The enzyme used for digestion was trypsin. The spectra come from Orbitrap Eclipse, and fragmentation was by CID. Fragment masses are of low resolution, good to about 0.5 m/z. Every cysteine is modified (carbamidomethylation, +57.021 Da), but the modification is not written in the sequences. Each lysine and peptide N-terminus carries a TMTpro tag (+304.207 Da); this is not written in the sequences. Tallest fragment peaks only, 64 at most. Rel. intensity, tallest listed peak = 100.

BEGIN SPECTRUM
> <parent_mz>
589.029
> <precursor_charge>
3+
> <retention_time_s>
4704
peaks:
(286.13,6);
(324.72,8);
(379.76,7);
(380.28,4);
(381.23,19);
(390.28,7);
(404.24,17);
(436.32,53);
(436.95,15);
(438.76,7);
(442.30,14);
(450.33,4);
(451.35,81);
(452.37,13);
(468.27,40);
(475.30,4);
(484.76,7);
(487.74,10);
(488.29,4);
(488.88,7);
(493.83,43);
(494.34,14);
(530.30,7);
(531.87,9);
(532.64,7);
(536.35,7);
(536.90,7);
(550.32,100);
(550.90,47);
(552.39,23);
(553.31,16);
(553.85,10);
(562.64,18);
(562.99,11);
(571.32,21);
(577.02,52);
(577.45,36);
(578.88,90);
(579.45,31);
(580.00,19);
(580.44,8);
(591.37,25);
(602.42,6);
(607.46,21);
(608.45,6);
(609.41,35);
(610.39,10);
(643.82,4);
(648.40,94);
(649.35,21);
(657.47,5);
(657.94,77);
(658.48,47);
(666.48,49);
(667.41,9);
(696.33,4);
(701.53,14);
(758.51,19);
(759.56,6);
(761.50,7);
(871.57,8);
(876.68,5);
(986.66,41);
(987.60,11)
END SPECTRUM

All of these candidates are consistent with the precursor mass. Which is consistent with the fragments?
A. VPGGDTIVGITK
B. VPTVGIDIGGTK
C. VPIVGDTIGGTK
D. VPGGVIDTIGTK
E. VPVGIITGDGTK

It is B, VPTVGIDIGGTK. Matched fragment ions of the b and y series: 4 for A, 12 for B, 7 for C, 4 for D and 5 for E.

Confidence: firm, 99%
Matched peaks:
- 390.28: y5^2+
- 404.24: b1
- 436.32: b6^2+
- 438.76: y6-H2O^2+
- 451.35: y1
- 452.37: y1 isotope
- 493.83: b7^2+
- 550.32: b8^2+
- 552.39: y2
- 578.88: b9^2+
- 591.37: y3-H2O
- 602.42: b3
- 607.46: b10^2+
- 609.41: y3
- 610.39: y3 isotope
- 657.94: b11^2+
- 666.48: y4
- 667.41: y4 isotope
- 701.53: b4
- 758.51: b5
- 759.56: b5 isotope
- 761.50: y5-H2O
- 871.57: b6
- 986.66: b7
- 987.60: b7 isotope